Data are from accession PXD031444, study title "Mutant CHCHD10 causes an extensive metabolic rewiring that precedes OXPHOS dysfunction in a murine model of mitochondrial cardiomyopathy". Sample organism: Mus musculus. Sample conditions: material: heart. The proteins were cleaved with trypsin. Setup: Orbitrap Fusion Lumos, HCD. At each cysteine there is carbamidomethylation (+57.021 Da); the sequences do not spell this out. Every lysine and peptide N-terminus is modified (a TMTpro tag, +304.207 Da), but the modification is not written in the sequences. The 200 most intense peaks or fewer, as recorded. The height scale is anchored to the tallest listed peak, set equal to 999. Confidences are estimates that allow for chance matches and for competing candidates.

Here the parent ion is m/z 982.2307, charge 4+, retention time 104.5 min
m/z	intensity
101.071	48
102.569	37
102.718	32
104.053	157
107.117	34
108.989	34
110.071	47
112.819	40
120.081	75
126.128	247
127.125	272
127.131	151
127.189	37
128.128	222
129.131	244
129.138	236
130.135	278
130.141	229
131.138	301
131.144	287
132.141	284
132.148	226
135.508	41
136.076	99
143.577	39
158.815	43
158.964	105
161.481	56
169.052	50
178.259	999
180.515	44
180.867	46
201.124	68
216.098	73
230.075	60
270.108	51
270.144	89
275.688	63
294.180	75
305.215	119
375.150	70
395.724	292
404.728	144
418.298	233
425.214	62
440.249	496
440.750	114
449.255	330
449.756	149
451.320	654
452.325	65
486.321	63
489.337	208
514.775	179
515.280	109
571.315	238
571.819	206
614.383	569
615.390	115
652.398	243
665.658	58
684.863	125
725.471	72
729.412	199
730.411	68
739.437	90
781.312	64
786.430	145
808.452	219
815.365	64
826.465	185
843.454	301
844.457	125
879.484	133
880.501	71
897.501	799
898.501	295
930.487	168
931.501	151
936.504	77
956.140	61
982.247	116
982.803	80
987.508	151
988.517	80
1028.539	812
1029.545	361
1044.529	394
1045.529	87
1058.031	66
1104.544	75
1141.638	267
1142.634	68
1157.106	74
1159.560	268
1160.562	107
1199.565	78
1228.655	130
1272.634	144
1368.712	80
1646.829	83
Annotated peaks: y1 451.320 | y2 614.383 | y3 729.412 | y4 786.430 | y5 843.454 | y6 930.487 | y7 987.508 | y8 1044.529 | y9 1159.560 | y10 1272.634 | y14 1646.829 | b1 418.298 | b2 489.337 | b3 652.398 | b4 739.437 | b5 826.465 | b6 897.501 | b7 1028.539 | b9 1228.655 | b5-H2O 808.452 | b6-H2O 879.484 | b11-H2O 1368.712 | internal-LS 201.124 | internal-SQ 216.098 | internal-N(deam)GG 230.075 | internal-SSAE 375.150 | imm(Q) 101.071 | imm(M) 104.053 | imm(F) 120.081 | imm(Y) 136.076 | whole tag 305.215 | reporter ion 126.128 | reporter ion 127.125 | reporter ion 127.131 | reporter ion 128.128 | reporter ion 129.131 | reporter ion 129.138 | reporter ion 130.135 | reporter ion 130.141 | reporter ion 131.138 | reporter ion 131.144 | reporter ion 132.141 | reporter ion 132.148 | y1 iso1 452.325 | y2 iso1 615.390 | y3 iso1 730.411 | y5 iso1 844.457 | b6 iso1 898.501 | y7 iso1 988.517 | b7 iso1 1029.545 | y8 iso1 1045.529 | y9 iso1 1160.562
Leading candidate: LAYSSAMLSSAESSLDFSQSSSLLN(deam)GGSGGDYK (0.99)
Mods: deamidation on N25
Molecular formula: C156[13C]14H267N37[15N]4O62S
Precursor error: -3.4 ppm
Source protein: Neurofilament medium polypeptide (Nefm, P08553)
Taxon: Mus musculus
Precursor neutral mass: 3924.894 Da